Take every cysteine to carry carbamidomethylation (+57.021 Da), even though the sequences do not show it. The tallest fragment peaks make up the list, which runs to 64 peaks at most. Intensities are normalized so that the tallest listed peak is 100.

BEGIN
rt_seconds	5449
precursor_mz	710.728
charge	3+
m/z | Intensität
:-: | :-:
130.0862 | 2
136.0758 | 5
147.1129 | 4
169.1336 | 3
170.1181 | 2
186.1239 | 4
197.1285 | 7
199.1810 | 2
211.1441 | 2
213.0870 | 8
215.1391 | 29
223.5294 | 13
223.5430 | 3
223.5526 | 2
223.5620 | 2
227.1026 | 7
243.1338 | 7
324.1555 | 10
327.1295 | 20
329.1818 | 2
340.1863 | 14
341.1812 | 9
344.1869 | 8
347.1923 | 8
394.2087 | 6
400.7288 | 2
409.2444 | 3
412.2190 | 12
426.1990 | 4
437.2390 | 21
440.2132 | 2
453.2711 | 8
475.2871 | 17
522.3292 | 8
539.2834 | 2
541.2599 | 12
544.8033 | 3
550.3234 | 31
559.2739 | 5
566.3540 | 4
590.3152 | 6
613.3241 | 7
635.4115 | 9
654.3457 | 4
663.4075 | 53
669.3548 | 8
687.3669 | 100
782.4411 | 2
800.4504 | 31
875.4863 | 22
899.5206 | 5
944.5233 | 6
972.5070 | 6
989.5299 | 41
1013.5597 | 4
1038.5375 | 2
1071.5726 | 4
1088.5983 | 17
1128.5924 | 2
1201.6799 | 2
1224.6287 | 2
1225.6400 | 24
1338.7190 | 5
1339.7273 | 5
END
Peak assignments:
y1-17	130.09
y1	147.11
IP internal	211.14
PD internal	213.09
a2	215.14
PE internal	227.10
b2	243.13
PPE internal	324.16
PDN internal	327.13
y3-18	329.18
b3	340.19
PDK internal	341.18
y6^2	344.19
y3	347.19
y7^2	400.73
a4	409.24
PDKA internal	412.22
PDNV internal	426.20
b4	437.24
LPDN internal	440.21
PELI internal	453.27
y4	475.29
PDNVL internal	539.28
PDKAE internal	541.26
PPELI internal	550.32
PELIL internal	566.35
y5	590.32
y11^2	613.32
PPELIL internal	663.41
y6-18	669.35
y6	687.37
y7-18	782.44
y7	800.45
y8	899.52
y17^2	944.52
y9	1013.56
y10	1128.59
y11	1225.64
y12	1338.72
y12+i	1339.73
Candidate: EIPPELILPDNVLPDKAEK - confident
Modified residues: none | Chemical formula: C97H160N22O31 | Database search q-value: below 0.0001 | Measured neutral mass: 2129.162 Da | Stretches of unproven order: E1-I2, E5-I7, A17-E18

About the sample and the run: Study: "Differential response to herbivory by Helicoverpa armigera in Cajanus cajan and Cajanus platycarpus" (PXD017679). Biological source: Cajanus cajan. Conditions of this sample: material: leaf. The sample was digested using trypsin. Mass spectrometer: Q Exactive HF.